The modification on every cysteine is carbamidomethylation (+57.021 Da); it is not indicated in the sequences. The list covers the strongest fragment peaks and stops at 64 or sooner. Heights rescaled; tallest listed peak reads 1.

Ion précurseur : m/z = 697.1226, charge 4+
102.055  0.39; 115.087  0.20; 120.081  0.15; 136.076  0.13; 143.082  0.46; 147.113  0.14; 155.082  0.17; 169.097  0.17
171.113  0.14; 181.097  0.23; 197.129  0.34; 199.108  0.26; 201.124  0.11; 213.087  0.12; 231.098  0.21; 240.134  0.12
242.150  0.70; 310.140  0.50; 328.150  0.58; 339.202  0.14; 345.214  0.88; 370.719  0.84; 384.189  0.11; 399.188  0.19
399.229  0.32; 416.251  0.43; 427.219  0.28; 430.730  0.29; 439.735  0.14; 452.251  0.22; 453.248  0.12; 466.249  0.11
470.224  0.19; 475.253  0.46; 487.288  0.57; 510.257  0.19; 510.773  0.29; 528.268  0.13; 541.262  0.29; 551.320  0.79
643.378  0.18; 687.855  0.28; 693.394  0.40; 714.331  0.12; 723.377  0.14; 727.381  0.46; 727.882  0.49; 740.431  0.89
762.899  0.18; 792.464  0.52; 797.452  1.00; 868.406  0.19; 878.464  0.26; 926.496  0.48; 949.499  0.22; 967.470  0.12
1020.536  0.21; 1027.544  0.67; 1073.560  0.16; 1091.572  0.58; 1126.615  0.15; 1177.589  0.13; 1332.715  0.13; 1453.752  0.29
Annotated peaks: y1 = 147.113, y3 = 345.214, y4 = 416.251, y5 = 487.288, y7 = 643.378, y8 = 740.431, y8++ = 370.719, y9 = 797.452, y9++ = 399.229, y10 = 926.496, y11 = 1027.544, y12 = 1126.615, y15 = 1453.752, y15++ = 727.381, y16++ = 762.899, b2 = 143.082, b3 = 242.150, b4 = 339.202, b8 = 693.394, b9 = 792.464, b15 = 1332.715, a2 = 115.087, internal-PG = 155.082, internal-AP = 169.097, internal-AV = 171.113, internal-PT-H2O = 181.097, internal-VP = 197.129, internal-PT = 199.108, internal-TV = 201.124, internal-TE-H2O = 213.087, internal-TE = 231.098, internal-AAP = 240.134, internal-PTE-H2O = 310.140, internal-PTE = 328.150, internal-PTEA = 399.188, internal-VPTE = 427.219, internal-PPGTV = 452.251, internal-PTEAA = 470.224, internal-PTEVT = 528.268, internal-PTEAAA = 541.262, internal-PPGTVV = 551.320, Imm-E = 102.055, y15++ isotope = 727.882
Possible identities: {"AAVPPGTVVPTEAAAPTEVTEGPGVAAPTK": "99%"}
Modified residues: none | Elemental formula: C123H201N31O42 | Monoisotopic mass: 2784.4545 Da | Error: +2.4 ppm | Bond coverage: 17 of 29 | Precursor neutral mass: 2784.461 Da

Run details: The sample is from Homo sapiens. Sample conditions: material: cells; strain: 143B.TK- and its rho0 derivative (mixed); method: SILAC labelling, Q Exactive; silac mix: rho0 cells versus parental 143B.TK- cells. Proteins were subjected to digestion with trypsin. Peptides were fragmented with HCD.